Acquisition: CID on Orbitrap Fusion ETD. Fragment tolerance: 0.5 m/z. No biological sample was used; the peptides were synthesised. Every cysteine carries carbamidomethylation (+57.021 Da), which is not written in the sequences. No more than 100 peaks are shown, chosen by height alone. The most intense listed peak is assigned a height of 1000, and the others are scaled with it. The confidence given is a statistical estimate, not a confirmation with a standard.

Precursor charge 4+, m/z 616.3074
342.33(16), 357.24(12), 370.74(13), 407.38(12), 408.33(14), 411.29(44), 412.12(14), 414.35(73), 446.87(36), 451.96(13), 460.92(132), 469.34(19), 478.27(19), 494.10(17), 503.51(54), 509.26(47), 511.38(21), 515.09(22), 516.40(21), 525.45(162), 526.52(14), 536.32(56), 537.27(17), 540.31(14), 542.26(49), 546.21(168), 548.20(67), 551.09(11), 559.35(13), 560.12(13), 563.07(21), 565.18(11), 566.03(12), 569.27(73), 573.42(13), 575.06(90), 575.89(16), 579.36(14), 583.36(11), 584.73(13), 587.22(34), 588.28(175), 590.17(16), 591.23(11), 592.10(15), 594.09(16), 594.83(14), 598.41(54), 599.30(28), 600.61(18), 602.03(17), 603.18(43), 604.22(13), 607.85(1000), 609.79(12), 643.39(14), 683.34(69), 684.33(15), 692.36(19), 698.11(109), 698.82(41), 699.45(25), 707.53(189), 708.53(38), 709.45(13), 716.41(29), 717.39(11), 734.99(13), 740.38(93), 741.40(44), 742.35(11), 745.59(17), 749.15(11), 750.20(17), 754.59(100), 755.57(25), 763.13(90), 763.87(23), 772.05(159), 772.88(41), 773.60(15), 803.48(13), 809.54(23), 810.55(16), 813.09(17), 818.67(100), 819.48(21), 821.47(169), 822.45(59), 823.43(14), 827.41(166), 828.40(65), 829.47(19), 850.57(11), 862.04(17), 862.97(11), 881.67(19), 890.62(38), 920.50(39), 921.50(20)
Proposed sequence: DLAHLAAEVEGKCLQSGFEM[+15.9949]LK [99%]
Mods: oxidation on M20
Chemical formula: C106H172N28O35S2
Theoretical neutral mass: 2461.1981 Da
Error: +1.0 ppm
Share of listed intensity explained: 41%
Backbone bonds with an ion: 9 of 21
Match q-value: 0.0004
Order not fixed by the main ion series: D1-E8, G11-C13, E19-K22
Annotated peaks: b9++ at 460.92, b10++ at 525.45, y4 at 536.32, y4 isotope at 537.27, b15+++ at 546.21, b16+++ at 575.06, y5 at 683.34, y5 isotope at 684.33, b13++ at 698.11, y12++ at 707.53, y6 at 740.38, y6 isotope at 741.40, b14++ at 754.59, y13++ at 772.05, b15++ at 818.67, b8 at 821.47, b8 isotope at 822.45, y7 at 827.41, y7 isotope at 828.40, b17++ at 890.62, b9 at 920.50